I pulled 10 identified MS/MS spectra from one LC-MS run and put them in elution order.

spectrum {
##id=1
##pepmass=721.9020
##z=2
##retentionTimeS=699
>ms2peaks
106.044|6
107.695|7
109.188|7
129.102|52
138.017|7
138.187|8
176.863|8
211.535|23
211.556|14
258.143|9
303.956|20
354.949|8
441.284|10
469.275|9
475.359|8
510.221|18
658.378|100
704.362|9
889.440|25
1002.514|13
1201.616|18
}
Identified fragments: y6 at 704.36, y8 +GQ at 889.44, y9 +L at 1002.51, y11 +AQ at 1201.62, b4 at 441.28, y1-H2O at 129.10, y2-NH3 at 258.14
Best match: LKAQLGQDEGKQK
Probability: 90%
Chemical formula: C61H107N19O21; Error: +0.4 ppm

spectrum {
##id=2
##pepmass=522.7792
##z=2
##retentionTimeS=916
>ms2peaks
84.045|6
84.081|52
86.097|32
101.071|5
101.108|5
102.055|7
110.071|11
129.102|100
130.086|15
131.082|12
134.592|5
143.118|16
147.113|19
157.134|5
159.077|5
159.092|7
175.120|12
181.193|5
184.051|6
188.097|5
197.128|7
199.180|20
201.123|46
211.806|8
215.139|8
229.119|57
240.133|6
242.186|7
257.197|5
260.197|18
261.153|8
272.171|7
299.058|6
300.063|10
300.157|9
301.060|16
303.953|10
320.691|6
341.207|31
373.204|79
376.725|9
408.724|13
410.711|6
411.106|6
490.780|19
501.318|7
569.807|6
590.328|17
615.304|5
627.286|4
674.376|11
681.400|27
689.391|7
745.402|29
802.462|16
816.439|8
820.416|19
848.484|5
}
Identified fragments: y1 +R at 175.12, y2 +P at 272.17, y4 +KT at 501.32, y6 +PM[+15.9949] at 745.40, y6++ at 373.20, y7 +A at 816.44, y7++ at 408.72, b2 +DL at 229.12, b3 +A at 300.16, y6-CH4SO++ at 341.21, y7-CH4SO++ at 376.73, a2 at 201.12, parent-CH4SO++ at 490.78, K-NH3 immonium at 84.08, L/I immonium at 86.10, K immonium at 101.11
Best match: DLAPM[+15.9949]KTPR
Probability: 98%
Chemical formula: C44H77N13O14S; Error: +0.5 ppm

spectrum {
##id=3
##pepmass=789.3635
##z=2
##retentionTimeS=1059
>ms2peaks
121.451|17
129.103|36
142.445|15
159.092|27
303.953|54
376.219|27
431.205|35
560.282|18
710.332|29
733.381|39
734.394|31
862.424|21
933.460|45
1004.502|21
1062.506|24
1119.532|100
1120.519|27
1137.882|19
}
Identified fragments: y4 at 376.22, y8 at 733.38, y9 +E at 862.42, y10 +A at 933.46, y11 +E at 1062.51, y12 +G at 1119.53, y15++ +GGW at 710.33, y1-H2O at 129.10, W immonium at 159.09
Best match: SAGGWGEAEGGKDGTAK
Probability: 90%
Chemical formula: C65H100N20O26; Error: +0.4 ppm

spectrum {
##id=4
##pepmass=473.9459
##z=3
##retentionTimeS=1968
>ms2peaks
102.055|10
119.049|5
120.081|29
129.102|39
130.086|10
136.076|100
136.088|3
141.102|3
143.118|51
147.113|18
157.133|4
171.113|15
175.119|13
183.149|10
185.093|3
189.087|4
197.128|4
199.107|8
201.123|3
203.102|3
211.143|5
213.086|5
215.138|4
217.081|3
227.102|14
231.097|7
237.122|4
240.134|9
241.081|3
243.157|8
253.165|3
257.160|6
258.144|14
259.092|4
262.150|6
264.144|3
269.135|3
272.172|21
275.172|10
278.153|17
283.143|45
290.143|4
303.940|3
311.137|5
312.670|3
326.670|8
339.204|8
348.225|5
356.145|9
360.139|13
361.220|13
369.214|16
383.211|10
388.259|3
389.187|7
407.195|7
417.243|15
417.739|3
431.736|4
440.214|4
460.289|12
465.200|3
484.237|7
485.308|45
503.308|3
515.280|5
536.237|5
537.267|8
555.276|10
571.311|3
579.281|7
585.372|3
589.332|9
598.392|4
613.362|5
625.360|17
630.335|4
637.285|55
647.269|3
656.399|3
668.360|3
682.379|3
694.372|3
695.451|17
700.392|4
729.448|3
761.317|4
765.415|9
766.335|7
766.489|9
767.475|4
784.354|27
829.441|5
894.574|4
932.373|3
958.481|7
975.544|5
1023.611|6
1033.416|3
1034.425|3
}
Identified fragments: y1 +K at 147.11, y2 +Q at 275.17, y3 +I at 388.26, y4 +P at 485.31, y4++ at 243.16, y5 +L at 598.39, y6 +P at 695.45, y6++ at 348.23, y7 +A at 766.49, y8 +K at 894.57, y9 +E at 1023.61, y11++ +PE at 625.36, y11+++ at 417.24, b2 +AV at 171.11, y1-H2O at 129.10, y1-NH3 at 130.09, y2-H2O at 257.16, y2-NH3 at 258.14, y9-H2O++ at 503.31, a2 at 143.12, int PIQ at 339.20, int PEE at 356.15, int PEEK at 484.24, int PEEKA at 555.28, E immonium at 102.06
Best match: AVPEEKAPLPIQK
Probability: 99%
Chemical formula: C65H110N16O19; Error: +1.8 ppm
Likely co-fragmented peptide: YFTEEMK (2+), giving y2 at 278.15, b2 at 311.14, y3 at 407.20, y4 at 536.24, y5 at 637.29, y6 at 784.35

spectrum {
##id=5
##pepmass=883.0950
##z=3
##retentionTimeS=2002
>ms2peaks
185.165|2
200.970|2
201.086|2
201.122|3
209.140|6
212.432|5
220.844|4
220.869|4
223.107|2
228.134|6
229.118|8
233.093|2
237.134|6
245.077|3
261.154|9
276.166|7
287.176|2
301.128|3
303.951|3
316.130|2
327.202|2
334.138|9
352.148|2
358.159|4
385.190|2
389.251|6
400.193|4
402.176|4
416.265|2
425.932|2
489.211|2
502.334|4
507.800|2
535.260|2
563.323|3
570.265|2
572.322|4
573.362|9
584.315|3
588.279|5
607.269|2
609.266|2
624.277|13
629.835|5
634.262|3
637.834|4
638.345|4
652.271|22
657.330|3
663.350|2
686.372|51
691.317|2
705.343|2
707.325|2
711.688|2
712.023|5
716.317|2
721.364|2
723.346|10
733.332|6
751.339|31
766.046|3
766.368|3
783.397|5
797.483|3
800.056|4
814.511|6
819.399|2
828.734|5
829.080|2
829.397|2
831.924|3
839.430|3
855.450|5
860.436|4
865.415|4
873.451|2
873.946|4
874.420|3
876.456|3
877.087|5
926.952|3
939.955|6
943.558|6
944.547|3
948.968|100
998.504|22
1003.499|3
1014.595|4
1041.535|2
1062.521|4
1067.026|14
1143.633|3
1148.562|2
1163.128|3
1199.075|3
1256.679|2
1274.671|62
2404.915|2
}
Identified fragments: y4++ at 287.18, y16++ at 948.97, y17++ +V at 998.50, y18++ +H at 1067.03, y19++ +Y at 1148.56, y19+++ at 766.05, y20++ +T at 1199.08, y21+++ +S at 828.73, b3 +YST at 352.15, b5 +YH at 652.27, b6 +V at 751.34, y16-H2O++ at 939.96, b2-H2O at 233.09, b3-H2O at 334.14, b5-H2O at 634.26, b6-H2O at 733.33, a2 at 223.11, a5 at 624.28, a6 at 723.35, parent-H2O+++ at 877.09, int PTK at 327.20, int TYH at 402.18, int STYH at 489.21
Best match: YSTYHVPTKEETSTSYAELRER
Probability: 90%
Chemical formula: C115H175N31O41; Error: +2.6 ppm

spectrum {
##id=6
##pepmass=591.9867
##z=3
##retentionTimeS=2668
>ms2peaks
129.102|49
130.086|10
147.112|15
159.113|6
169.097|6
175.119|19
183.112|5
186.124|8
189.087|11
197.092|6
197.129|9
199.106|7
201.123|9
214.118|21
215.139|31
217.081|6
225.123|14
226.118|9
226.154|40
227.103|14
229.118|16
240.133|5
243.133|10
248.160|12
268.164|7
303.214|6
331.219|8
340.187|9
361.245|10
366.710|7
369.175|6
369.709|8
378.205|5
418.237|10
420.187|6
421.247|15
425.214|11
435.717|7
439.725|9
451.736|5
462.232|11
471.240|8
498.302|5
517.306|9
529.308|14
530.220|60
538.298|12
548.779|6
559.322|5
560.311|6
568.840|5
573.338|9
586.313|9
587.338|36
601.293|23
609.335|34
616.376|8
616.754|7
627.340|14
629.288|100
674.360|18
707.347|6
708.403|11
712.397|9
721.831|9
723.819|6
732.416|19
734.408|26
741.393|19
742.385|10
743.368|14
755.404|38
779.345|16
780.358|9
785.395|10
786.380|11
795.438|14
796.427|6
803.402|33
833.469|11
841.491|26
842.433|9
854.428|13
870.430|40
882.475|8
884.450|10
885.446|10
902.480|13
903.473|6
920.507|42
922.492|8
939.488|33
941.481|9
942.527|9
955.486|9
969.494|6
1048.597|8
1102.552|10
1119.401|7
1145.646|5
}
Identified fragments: y1 +K at 147.11, y2 +T at 248.16, y3 +L at 361.25, y5 +PE at 587.34, y6 +F at 734.41, y7 +V at 833.47, y8 +S at 920.51, y9 +K at 1048.60, y10 +P at 1145.65, y10++ at 573.34, b4 at 530.22, b5 +V at 629.29, b7 +PK at 854.43, b8 +S at 941.48, b8++ at 471.24, b12++ at 707.35, y1-H2O at 129.10, y1-NH3 at 130.09, y8-H2O at 902.48, y8-NH3 at 903.47, b8-H2O++ at 462.23, a5 at 601.29, parent-NH3+++ at 586.31, int PEL at 340.19, int PKSVF at 559.32
Best match: RDEEVPKSVFPELTK
Probability: 99%
Chemical formula: C79H128N20O26; Error: +4.2 ppm
Likely co-fragmented peptide: VRELENEVENEQKR (3+), giving y1 at 175.12, y2 at 303.21, b4 at 498.30, y4 at 560.31, y5 at 674.36, b6 at 741.39, y6 at 803.40, b7 at 870.43, b8 at 969.49

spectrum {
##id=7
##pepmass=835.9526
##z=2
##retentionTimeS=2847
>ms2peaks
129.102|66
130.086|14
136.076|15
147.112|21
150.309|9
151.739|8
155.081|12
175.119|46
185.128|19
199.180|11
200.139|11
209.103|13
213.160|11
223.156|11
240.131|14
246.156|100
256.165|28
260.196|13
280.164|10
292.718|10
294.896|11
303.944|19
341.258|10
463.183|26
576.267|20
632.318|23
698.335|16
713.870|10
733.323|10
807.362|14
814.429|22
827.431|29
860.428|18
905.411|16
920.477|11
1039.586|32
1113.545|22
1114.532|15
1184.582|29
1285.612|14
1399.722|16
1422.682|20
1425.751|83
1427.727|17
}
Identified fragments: y1 +R at 175.12, y2 +A at 246.16, y5 +WAE at 632.32, y7 +VE at 860.43, b2 +LA at 185.13, b3 +A at 256.17, b11 at 1039.59, b14 +WAE at 1425.75, y10-NH3 at 1113.55, y11-NH3 at 1184.58, y12-NH3 at 1285.61, parent-NH3++ at 827.43
Best match: LAALTAGGRVEWAEAR
Probability: 90%
Chemical formula: C73H119N23O22; Error: +0.4 ppm

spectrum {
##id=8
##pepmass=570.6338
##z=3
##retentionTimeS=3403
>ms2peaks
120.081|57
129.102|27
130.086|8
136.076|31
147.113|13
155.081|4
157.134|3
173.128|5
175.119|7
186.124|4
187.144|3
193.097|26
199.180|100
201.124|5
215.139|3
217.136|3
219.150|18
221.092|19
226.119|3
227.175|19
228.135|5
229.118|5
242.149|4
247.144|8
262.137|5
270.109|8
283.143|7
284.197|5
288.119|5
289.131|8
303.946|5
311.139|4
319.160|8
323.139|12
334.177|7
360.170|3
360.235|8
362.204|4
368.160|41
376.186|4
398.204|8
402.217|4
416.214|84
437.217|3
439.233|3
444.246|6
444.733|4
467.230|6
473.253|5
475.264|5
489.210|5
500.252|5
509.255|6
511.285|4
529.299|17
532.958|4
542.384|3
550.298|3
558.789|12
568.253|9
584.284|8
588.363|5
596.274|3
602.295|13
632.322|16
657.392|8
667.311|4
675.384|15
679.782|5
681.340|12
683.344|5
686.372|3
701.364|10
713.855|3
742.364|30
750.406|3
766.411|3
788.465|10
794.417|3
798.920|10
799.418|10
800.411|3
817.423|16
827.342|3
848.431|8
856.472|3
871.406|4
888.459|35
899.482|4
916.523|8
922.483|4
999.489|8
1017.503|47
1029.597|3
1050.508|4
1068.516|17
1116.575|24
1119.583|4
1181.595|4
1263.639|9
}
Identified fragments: y1 +K at 147.11, y2 +D at 262.14, y3 +G at 319.16, y4 +P at 416.21, y5 +L at 529.30, y6 +K at 657.39, y7 +C[+57.0215] at 817.42, y8 +A at 888.46, y8++ at 444.73, y9 +E at 1017.50, y9++ at 509.26, y10 +V at 1116.58, y10++ at 558.79, y11 +F at 1263.64, y11++ at 632.32, y12++ +Y at 713.86, y13++ +G at 742.36, b2 +II at 227.18, b3 +G at 284.20, b10 at 1181.60, y1-H2O at 129.10, y1-NH3 at 130.09, y4-H2O at 398.20, y5-H2O at 511.29, y7-H2O at 799.42, y9-H2O at 999.49, y9-H2O++ at 500.25, b6-H2O at 675.38, a2 at 199.18, int PG at 155.08, int GY-CO at 193.10, int VE-CO at 201.12, int FV-CO at 219.15, int GY at 221.09, int VE at 229.12, int FV at 247.14, int PGD at 270.11, int YF-CO at 283.14, int C[+57.0215]K at 289.13, int YF at 311.14, int IGY at 334.18, int AC[+57.0215]K at 360.17, int GYF at 368.16, int FVE at 376.19, int C[+57.0215]KL at 402.22, int GYFV at 467.23, int AC[+57.0215]KL at 473.25, int EAC[+57.0215]K at 489.21, F immonium at 120.08, Y immonium at 136.08
Best match: IIGYFVEAC[+57.0215]KLPGDK
Probability: 99%
Chemical formula: C79H124N18O22S; Error: -3.7 ppm

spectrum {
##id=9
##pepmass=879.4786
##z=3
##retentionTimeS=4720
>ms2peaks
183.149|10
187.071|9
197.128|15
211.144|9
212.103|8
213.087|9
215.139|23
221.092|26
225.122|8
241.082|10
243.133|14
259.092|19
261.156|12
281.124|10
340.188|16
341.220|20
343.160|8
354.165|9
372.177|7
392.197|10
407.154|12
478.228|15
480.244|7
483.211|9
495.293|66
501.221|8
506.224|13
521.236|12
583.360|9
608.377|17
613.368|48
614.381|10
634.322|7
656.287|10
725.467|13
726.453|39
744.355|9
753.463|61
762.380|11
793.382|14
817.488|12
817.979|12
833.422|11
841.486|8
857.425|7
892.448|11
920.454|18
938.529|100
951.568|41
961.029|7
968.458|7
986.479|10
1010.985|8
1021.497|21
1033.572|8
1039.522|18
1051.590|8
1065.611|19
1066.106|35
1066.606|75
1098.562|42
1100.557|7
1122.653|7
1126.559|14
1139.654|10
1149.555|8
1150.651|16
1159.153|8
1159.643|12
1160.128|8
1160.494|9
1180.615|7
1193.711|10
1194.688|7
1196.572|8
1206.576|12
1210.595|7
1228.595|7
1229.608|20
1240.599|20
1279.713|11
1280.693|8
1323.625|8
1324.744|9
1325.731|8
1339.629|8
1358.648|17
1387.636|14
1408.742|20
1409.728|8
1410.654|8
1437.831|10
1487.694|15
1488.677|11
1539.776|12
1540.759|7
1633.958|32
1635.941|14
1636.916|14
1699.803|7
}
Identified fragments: y3 +PPK at 341.22, y5 +PG at 495.29, y6 +L at 608.38, y9 +PFV at 951.57, y10 +N at 1065.61, y11 +K at 1193.71, y12 +M at 1324.74, y13 +L at 1437.83, y15 +PV at 1633.96, y15++ at 817.49, y18++ +ESA at 961.03, y20++ +PL at 1066.11, b2 +YG at 221.09, b5 +VGE at 506.22, a5 at 478.23, int EPL at 340.19, int GVGE at 343.16, y20++ isotope at 1066.61
Best match: YGVGEPLESAPVLMKNPFVLPGPPK
Probability: 99%
Chemical formula: C124H194N28O33S; Error: +2.1 ppm
Likely co-fragmented peptide: ELEEISERLEEAGGATSAQIEMNK (3+), giving b2 at 243.13, y2 at 261.16, b3 at 372.18, y3 at 392.20, b4 at 501.22, y4 at 521.24, y5 at 634.32, y6 at 762.38, y7 at 833.42, y8 at 920.45, b8 at 986.48, y9 at 1021.50, y11 at 1149.56, y12 at 1206.58

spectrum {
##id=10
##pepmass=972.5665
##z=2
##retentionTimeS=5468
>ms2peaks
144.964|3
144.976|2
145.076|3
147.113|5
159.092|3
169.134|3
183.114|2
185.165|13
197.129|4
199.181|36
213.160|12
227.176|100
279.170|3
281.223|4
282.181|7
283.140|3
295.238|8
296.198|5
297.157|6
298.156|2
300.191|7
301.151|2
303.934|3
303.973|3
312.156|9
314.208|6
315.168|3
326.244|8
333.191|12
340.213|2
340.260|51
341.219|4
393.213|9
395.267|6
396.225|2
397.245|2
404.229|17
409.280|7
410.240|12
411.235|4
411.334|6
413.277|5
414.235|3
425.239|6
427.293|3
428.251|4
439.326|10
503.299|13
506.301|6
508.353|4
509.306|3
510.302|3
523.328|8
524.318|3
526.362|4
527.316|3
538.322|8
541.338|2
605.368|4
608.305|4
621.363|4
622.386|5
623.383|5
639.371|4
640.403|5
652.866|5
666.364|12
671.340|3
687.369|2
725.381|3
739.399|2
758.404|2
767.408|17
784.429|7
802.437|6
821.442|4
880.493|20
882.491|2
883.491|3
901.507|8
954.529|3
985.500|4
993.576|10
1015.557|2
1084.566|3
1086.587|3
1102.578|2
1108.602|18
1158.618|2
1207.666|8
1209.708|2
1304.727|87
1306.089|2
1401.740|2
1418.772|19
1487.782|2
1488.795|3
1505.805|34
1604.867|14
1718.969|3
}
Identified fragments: y1 +K at 147.11, y2 +W at 333.19, y3 +A at 404.23, y4 +V at 503.30, y5 +Y at 666.36, y6 +T at 767.41, y7 +L at 880.49, y8 +I at 993.58, y9 +D at 1108.60, y10 +V at 1207.67, y11 +P at 1304.73, y11++ at 652.87, y12 +N at 1418.77, y13 +S at 1505.81, y14 +V at 1604.87, b2 +LL at 227.18, b3 +I at 340.26, b4 +V at 439.33, b5 +S at 526.36, b6 +N at 640.40, y12-NH3 at 1401.74, y13-H2O at 1487.78, b5-H2O at 508.35, b6-H2O at 622.39, b6-NH3 at 623.38, a2 at 199.18, a4 at 411.33, int PV-CO at 169.13, int IV-CO at 185.17, int PV at 197.13, int IV at 213.16, int IVS-H2O at 282.18, int VSN-H2O at 283.14, int IVS at 300.19, int VSN at 301.15, int PVD at 312.16, int LIV at 326.24, int LIVS at 413.28, int IVSN at 414.24, int PVDI at 425.24, int PVDIL at 538.32, int PVDILT at 639.37, W immonium at 159.09, y13-H2O isotope at 1488.80
Best match: LLIVSNPVDILTYVAWK
Probability: 99%
Chemical formula: C94H150N20O24; Error: +2.7 ppm

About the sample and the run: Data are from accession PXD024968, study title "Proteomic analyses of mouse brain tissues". The sample material stems from Mus musculus. The protease here was trypsin. Spectra were recorded on Q Exactive HF using HCD fragmentation.